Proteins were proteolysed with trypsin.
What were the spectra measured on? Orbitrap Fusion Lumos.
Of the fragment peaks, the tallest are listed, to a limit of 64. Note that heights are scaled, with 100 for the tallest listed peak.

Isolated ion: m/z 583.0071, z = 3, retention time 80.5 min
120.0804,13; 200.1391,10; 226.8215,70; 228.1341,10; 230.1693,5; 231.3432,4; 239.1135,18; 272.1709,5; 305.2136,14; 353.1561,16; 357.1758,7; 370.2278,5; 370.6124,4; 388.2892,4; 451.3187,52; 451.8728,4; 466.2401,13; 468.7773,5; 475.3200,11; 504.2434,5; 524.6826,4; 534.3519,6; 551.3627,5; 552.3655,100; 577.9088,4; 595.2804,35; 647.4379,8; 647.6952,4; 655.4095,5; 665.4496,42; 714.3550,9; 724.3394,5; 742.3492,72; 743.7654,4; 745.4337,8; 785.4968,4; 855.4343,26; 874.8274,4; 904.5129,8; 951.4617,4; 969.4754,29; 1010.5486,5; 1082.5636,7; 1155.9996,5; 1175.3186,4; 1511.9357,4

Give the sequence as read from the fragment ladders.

A precursor at m/z 583.0071 with charge 3+ means a neutral mass of 1745.999 Da.

y-ion series, C-terminus onward, starting at 19.018 (water plus a proton):
y1 451.3187: +432.3009 = K(+304.21)
y2 552.3655: +101.0468 = T
y3 665.4496: +113.0841 = L/I
MH+ minus the last y ion: 1081.56 = an unread stretch

b series, N-terminal residue first, counted from a proton (1.007):
b2 239.1135: +238.1062 = a gap that could be H + T
b3 353.1561: +114.0426 = N
b4 466.2401: +113.0840 = L/I
b5 595.2804: +129.0403 = E
b6 742.3492: +147.0688 = F
b7 855.4343: +113.0851 = L/I
b8 969.4754: +114.0411 = N
b9 1082.5636: +113.0882 = L/I
From the final b ion to the full peptide (MH+, water subtracted): 646.43 = an unread stretch

Putting the steps together: {238.1062}NLEFLNLLTK[TMTpro]. This is not a full sequence. Any L could be I.

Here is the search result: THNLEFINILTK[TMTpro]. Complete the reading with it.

TH weighs 238.107, for the gap of 238.1062.
The whole peptide comes to 1746.000 Da, against 1745.999 measured.

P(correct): 99%
What each peak is:
y2	552.37
b6	742.35
y1	451.32
y3	665.45
b5	595.28
b8	969.48
b7	855.43
b2	239.11
b3	353.16
tag ion	305.21
imm. F	120.08
b4	466.24
internal-NL-CO	200.14
internal-NL	228.13
a6	714.36
y3-H2O	647.44
internal-NLE	357.18
b9	1082.56
y2-H2O	534.35
b6-H2O	724.34
internal-NLEF	504.24
b8-H2O	951.46